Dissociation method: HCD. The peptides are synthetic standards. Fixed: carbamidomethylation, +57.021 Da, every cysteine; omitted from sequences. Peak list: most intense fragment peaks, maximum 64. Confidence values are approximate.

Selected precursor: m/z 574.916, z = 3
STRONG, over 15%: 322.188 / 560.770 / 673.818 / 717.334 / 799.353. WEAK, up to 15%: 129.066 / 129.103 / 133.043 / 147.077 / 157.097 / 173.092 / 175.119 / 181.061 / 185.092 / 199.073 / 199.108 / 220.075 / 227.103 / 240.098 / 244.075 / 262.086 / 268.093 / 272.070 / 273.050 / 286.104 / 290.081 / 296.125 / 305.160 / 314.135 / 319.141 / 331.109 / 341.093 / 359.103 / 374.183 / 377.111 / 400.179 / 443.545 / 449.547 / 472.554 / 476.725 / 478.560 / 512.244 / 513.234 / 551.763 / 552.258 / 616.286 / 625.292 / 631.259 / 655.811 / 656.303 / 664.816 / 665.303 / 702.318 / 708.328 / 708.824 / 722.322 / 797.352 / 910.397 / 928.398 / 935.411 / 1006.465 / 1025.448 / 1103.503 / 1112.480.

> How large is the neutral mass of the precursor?
Multiplying (m/z − 1.00728) by 3 gives a neutral mass of 1721.726 Da.

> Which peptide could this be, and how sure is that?
- ECSPEPAGCAARDFR (confidence 99%)

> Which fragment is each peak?
175.119  y1
322.188  y2
476.725  y8++
512.244  y9++
560.770  y10++
625.292  y11++
673.818  y12++
449.547  y12+++
717.334  y13++
478.560  y13+++
797.352  y14++
290.081  b2
377.111  b3
305.160  y2-NH3
935.411  y8-NH3
1103.503  y10-NH3
551.763  y10-H2O++
552.258  y10-NH3++
616.286  y11-H2O++
664.816  y12-H2O++
665.303  y12-NH3++
708.328  y13-H2O++
708.824  y13-NH3++
272.070  b2-H2O
359.103  b3-H2O
262.086  a2
129.066  internal AG
157.097  internal SP-CO
185.092  internal SP
199.108  internal PE-CO
227.103  internal PE
296.125  internal SPE-H2O
314.135  internal SPE
133.043  imm(C(cam))